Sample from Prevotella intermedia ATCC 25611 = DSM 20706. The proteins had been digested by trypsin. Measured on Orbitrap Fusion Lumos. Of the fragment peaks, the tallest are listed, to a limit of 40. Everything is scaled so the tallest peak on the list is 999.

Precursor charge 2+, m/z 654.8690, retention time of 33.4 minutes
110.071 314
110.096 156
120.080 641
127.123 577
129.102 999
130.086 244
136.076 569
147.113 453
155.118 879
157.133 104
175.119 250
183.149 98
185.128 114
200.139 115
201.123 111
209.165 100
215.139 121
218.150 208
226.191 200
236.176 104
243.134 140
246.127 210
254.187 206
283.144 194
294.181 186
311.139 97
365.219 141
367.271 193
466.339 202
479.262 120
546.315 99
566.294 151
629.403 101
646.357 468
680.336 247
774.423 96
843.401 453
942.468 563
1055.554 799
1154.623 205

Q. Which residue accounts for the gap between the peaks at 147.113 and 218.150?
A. The interval measures 71.037 and matches alanine (A), residue mass 71.037.

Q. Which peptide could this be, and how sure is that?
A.
  (+26)-KVIVYNSNFAK (fairly high, 90%)

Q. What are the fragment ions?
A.
y1	147.113
y2	218.150
y3	365.219
y4	479.262
y5	566.294
y6	680.336
y7	843.401
y8	942.468
y9	1055.554
y10	1154.623
b1	155.118
b2	254.187
b3	367.271
b4	466.339
b5	629.403
y1-H2O	129.102
y1-NH3	130.086
y2-H2O	200.139
y2-NH3	201.123
b2-H2O	236.176
a1	127.123
a2	226.191
prec-NH3^2+	646.357
immonium F	120.080
immonium Y	136.076

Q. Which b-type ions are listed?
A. b1, b2, b3, b4 and b5.

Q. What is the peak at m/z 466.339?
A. The signal at m/z 466.339 is annotated b4: the first 4 residues (KVIV), charge 1+.

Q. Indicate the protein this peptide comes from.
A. DUF5689 domain-containing protein (CTM53_00355, A0AAJ3VDA0), residues 239 to 249 (not unique: other genes encoding it, 13).

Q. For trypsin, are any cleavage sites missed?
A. Cleavage was missed after K1, for a total of 1.